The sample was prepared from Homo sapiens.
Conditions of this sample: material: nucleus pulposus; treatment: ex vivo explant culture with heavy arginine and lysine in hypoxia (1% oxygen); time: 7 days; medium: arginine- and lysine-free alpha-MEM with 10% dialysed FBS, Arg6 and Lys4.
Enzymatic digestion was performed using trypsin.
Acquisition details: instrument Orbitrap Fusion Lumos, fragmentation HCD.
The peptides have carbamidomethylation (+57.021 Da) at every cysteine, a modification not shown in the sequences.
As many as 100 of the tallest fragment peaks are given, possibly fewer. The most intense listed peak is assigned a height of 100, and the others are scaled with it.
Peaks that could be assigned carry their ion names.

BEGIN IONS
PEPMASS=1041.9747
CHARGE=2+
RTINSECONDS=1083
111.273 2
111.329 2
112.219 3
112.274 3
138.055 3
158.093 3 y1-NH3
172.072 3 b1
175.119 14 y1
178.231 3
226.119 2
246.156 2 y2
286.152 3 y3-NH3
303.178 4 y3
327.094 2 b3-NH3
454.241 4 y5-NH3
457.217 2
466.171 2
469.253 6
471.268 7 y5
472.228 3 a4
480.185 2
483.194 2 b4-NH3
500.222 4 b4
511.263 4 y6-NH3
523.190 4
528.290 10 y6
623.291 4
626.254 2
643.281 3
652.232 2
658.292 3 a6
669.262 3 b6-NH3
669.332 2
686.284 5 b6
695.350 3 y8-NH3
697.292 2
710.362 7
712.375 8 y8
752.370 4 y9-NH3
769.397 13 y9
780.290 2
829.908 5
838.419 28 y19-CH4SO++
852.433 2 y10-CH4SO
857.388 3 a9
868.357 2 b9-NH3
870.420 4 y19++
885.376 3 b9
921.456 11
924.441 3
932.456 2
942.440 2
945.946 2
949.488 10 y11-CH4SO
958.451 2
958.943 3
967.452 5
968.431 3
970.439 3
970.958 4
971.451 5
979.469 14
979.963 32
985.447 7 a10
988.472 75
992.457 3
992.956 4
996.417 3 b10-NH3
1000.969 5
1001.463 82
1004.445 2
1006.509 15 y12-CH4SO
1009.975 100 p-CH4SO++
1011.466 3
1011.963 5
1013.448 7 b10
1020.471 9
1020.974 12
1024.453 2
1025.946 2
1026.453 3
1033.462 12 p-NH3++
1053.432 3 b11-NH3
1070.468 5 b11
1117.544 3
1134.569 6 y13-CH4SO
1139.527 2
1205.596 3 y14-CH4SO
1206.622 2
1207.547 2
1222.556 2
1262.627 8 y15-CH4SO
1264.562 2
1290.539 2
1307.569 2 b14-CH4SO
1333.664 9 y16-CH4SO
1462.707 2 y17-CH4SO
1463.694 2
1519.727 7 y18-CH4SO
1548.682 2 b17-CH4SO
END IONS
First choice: [+43.0058]-QGDRGEAGAQGPM[+15.9949]GPSGPAGAR
P(correct): 55%
Close rivals: [+43.0058]-QGDRGEAGAQGP[+15.9949]MGPSGPAGAR [30%]; something unlisted [15%]
From protein: Collagen alpha-1(II) chain (COL2A1, P02458)
Location: 1085-1106
Taxon: Homo sapiens